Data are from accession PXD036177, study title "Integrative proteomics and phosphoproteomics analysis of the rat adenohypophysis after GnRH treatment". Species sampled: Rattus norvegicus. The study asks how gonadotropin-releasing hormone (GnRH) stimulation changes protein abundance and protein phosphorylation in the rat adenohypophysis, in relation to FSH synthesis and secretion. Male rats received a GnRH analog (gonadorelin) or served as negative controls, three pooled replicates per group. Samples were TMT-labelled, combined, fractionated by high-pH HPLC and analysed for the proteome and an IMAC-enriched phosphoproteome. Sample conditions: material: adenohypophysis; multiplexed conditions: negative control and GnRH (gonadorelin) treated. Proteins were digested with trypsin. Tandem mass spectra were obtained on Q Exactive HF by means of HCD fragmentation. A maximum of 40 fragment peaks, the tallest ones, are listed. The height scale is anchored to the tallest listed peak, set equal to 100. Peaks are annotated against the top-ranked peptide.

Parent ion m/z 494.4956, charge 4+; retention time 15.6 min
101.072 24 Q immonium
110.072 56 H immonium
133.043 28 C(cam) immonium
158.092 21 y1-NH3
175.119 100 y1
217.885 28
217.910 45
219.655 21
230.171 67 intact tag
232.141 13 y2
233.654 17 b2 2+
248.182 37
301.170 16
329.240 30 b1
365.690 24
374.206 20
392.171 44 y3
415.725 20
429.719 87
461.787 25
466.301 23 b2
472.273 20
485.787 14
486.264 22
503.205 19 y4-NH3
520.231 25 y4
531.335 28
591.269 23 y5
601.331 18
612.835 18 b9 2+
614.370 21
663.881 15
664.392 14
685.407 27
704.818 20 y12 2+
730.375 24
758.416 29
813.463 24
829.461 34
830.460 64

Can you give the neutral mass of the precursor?
First m/z − 1.00728, then × 4: 1973.953 Da.

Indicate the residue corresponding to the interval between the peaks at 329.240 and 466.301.
The peaks are 137.061 apart, matching histidine (H) with residue mass 137.059.

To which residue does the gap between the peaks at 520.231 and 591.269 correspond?
Taking the difference yields 71.038, in agreement with alanine (A), residue mass 71.037.

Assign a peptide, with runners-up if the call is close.
(tmt)-VHTGERPFAC(cam)AQC(cam)GR, very high

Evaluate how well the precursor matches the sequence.
Theoretical m/z = 494.4952, thus error = +0.9 ppm.